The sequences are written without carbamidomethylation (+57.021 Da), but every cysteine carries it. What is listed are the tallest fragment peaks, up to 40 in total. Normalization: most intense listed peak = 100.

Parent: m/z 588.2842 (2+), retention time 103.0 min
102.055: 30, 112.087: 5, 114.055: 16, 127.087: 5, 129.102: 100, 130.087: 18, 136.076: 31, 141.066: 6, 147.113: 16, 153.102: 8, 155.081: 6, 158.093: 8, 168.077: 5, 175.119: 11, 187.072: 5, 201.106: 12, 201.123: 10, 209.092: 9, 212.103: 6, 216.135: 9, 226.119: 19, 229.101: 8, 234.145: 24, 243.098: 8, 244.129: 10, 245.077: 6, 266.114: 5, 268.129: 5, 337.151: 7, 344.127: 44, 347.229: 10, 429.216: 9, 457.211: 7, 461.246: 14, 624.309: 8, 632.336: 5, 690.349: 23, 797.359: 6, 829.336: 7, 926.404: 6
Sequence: (ac)-AEDKPMDISK
Estimated confidence: 99%
Modifications: acetylation on the N-terminus
Elemental formula: C49H82N12O19S
Error: -0.1 ppm
Share of listed intensity explained: 57%
Bond coverage: 6 of 9
From protein: ADP/ATP translocase (Bm6046, A0A0H5S8N9)
Organism: Brugia malayi
Order not fixed by the main ion series: D3-K4, P5-D7
Assigned peaks:
Imm-E	102.055
b1	114.055
y1-H2O	129.102
y1-NH3	130.087
y1	147.113
y2-H2O	216.135
y2	234.145
b2	243.098
int PMD	344.127
y3	347.229
int PMDI	457.211
y6	690.349
b7	829.336

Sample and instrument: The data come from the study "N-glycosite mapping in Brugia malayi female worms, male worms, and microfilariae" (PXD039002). The sample material stems from Brugia malayi. Sample conditions: material: whole worms; time: adult male; treatment: PNGase F deglycosylation in 18O water; extract: total tryptic peptides (no enrichment). enzyme=trypsin. MS instrument: Q Exactive.